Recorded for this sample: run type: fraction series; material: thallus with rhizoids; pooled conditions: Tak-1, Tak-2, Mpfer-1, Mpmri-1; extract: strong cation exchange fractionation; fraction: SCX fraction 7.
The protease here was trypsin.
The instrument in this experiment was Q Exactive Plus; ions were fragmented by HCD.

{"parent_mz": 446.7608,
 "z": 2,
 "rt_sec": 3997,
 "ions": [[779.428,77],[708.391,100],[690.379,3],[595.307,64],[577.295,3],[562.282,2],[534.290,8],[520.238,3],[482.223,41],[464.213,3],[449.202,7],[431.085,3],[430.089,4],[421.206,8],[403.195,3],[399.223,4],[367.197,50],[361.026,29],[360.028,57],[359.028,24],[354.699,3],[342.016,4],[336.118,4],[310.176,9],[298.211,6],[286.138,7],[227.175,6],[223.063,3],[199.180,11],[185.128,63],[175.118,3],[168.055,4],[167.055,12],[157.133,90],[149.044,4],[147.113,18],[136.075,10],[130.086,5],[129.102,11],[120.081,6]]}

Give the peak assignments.
147.11 y1; 310.18 y2; 367.20 y3; 482.22 y4; 595.31 y5; 708.39 y6; 354.70 y6++; 779.43 y7; 185.13 b2; 298.21 b3; 129.10 y1-H2O; 130.09 y1-NH3; 464.21 y4-H2O; 577.30 y5-H2O; 690.38 y6-H2O; 157.13 a2; 199.18 int(IL-CO); 227.18 int(IL); 286.14 int(LDG); 336.12 int(DGY); 399.22 int(ILDG); 449.20 int(LDGY); 136.08 imm. Y

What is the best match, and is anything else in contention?
LAILDGYK
Certainty: near certain

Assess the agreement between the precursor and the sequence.
Theory gives m/z 446.7606; the error is then +0.5 ppm.

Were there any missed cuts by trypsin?
Missed sites: 0.